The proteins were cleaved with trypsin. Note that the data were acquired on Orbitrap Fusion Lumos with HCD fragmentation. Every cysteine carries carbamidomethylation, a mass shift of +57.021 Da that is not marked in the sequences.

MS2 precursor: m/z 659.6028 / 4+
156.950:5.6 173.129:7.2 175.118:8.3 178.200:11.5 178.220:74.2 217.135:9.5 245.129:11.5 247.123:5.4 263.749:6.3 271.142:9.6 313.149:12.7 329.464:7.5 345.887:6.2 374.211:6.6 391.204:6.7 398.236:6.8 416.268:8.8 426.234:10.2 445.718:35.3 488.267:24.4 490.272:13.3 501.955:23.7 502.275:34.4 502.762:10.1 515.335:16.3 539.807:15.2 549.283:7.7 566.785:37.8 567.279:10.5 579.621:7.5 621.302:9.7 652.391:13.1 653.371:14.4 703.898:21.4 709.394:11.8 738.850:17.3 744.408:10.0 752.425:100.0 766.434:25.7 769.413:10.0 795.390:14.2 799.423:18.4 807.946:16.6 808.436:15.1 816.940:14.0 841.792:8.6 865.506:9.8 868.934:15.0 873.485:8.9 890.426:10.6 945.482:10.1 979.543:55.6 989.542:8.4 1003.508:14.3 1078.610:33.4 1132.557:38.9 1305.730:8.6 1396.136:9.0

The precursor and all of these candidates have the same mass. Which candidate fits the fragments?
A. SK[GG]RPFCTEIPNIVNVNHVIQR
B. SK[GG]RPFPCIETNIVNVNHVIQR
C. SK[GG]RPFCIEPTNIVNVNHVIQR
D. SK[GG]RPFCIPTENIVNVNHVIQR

SK[GG]RPFCIEPTNIVNVNHVIQR, listed as C. Matched b and y ions per candidate: 16 for A, 14 for B, 23 for C and 18 for D.

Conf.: 99%
Peak identities:
y1	175.118
y3	416.268
y4	515.335
y5	652.391
y6	766.434
y7	865.506
y8	979.543
y8²⁺	490.272
y9	1078.610
y9²⁺	539.807
y11	1305.730
y11²⁺	653.371
y12²⁺	703.898
y13²⁺	752.425
y13³⁺	501.955
y14²⁺	816.940
y15²⁺	873.485
y19³⁺	769.413
b6	890.426
b6²⁺	445.718
b7	1003.508
b8	1132.557
b8²⁺	566.785
y14-H2O²⁺	807.946
y14-NH3²⁺	808.436
b2-NH3	313.149
internal-PF-CO	217.135
internal-PF	245.129
internal-PTNI	426.234